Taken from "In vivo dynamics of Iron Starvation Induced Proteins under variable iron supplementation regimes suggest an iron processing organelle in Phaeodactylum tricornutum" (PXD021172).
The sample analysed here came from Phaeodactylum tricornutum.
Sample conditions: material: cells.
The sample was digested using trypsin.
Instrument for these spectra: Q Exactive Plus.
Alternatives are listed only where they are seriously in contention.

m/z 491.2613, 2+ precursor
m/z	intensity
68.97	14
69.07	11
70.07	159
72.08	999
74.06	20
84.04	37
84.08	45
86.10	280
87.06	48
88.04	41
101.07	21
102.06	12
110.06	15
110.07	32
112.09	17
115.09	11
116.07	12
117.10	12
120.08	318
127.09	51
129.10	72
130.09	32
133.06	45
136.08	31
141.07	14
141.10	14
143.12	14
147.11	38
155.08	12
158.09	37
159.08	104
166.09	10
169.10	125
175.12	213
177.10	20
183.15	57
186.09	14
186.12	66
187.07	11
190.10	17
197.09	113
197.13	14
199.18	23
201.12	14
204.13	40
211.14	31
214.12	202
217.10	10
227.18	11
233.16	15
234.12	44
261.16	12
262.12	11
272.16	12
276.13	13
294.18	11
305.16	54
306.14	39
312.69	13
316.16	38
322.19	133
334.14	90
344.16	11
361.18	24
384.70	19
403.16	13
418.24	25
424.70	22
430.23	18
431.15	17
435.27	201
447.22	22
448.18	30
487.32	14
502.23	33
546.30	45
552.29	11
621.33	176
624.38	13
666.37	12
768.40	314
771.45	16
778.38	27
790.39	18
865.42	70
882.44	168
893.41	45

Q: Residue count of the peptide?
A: Length: 7 residues.

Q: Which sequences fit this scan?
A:
1. VNFE[+57.0215]IFR	90%

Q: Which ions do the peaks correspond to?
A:
- immonium V, 72.08
- immonium L/I, 86.10
- immonium N, 87.06
- immonium R-17, 112.09
- immonium F, 120.08
- y_1-17, 158.09
- y_1, 175.12
- a_2, 186.12
- b_2-17, 197.09
- b_2, 214.12
- internal IF-28, 233.16
- internal NF-28, 234.12
- internal IF, 261.16
- internal NF, 262.12
- y_2-17, 305.16
- internal FE[+57.0215]-28, 306.14
- y_2, 322.19
- internal FE[+57.0215], 334.14
- b_3-17, 344.16
- b_3, 361.18
- y_5(2+), 384.70
- y_3-17, 418.24
- y_3, 435.27
- internal FE[+57.0215]I, 447.22
- internal NFE[+57.0215], 448.18
- y_4, 621.33
- y_5, 768.40
- y_6-17, 865.42
- y_6, 882.44

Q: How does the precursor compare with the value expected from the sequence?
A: Against the calculated m/z of 491.2613, the error is +0.1 ppm.